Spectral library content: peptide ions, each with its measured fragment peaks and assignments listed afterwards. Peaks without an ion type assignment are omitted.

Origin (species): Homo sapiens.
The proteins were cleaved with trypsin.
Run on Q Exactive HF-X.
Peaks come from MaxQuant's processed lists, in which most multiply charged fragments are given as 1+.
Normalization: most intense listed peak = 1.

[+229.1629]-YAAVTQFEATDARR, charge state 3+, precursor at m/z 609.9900
101.0709 0.196 = Q immonium
102.0549 0.057 = E immonium
112.0869 0.096 = R-NH3 immonium
120.0807 0.414 = F immonium
136.0757 0.076 = Y immonium
175.1190 0.527 = y1+
201.6323 0.426 = y3++
212.1029 0.049 = internal-TQ-H2O
230.1137 0.105 = internal-TQ
230.1701 0.425 = intact tag
277.1186 0.058 = internal-FE
365.2383 0.071 = a1+
385.2303 0.117 = y3-NH3+
393.2336 0.128 = b1+
402.2573 0.159 = y3+
464.2707 0.287 = b2+
500.2570 0.057 = y4-NH3+
507.3131 0.048 = a3+
535.3083 1.000 = b3+
601.3035 0.100 = y5-NH3+
606.3815 0.077 = a4+
618.3317 0.078 = y5+
634.3768 0.686 = b4+
671.3594 0.048 = y6-H2O+
672.3408 0.140 = y6-NH3+
689.3685 0.267 = y6+
717.4139 0.348 = b5-H2O+
735.4247 0.325 = b5+
801.3854 0.107 = y7-NH3+
818.4109 0.055 = y7+
845.4700 0.057 = b6-H2O+
863.4838 0.176 = b6+
948.4550 0.119 = y8-NH3+
965.4803 0.124 = y8+
1076.5143 0.070 = y9-NH3+
1177.5608 0.041 = y10-NH3+
1194.5867 0.062 = y10+
1435.7292 0.115 = y13+
1827.9570 0.800 = prec+
Certainty: 99%

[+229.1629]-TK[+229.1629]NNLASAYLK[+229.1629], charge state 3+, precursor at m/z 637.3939
136.0757 0.282 = Y immonium
230.1700 1.000 = intact tag
376.2753 0.616 = y1+
401.7623 0.050 = b3++
489.3592 0.095 = y2+
629.8798 0.073 = b8++
652.4234 0.079 = y3+
810.4917 0.124 = y5+
881.5290 0.082 = y6+
888.5656 0.112 = a4+
916.5608 0.307 = b4+
1001.6490 0.240 = a5+
1029.6447 0.145 = b5+
1100.6812 0.154 = b6+
1169.7019 0.064 = b7-H2O+
1187.7168 0.137 = b7+
Certainty: 99%

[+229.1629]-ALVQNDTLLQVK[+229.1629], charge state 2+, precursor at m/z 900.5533
101.0709 0.047 = Q immonium
230.1700 1.000 = intact tag
242.1496 0.035 = internal-LQ
273.2120 0.196 = a1+
301.2070 0.603 = b1+
376.2753 0.625 = y1+
386.2961 0.154 = a2+
414.2911 0.716 = b2+
475.3440 0.351 = y2+
485.3648 0.084 = a3+
513.3596 0.458 = b3+
586.3752 0.058 = y3-NH3+
603.4025 0.327 = y3+
613.4238 0.044 = a4+
641.4182 0.224 = b4+
716.4871 0.233 = y4+
755.4611 0.081 = b5+
829.5678 0.037 = y5+
870.4880 0.330 = b6+
930.6185 0.082 = y6+
971.5350 0.094 = b7+
1045.6445 0.053 = y7+
1056.6240 0.044 = a8+
1066.6058 0.041 = b8-H2O+
1084.6207 0.221 = b8+
1159.6879 0.123 = y8+
1270.7262 0.075 = y9-NH3+
1287.7476 0.139 = y9+
1499.8988 0.048 = y11+
Certainty: 99%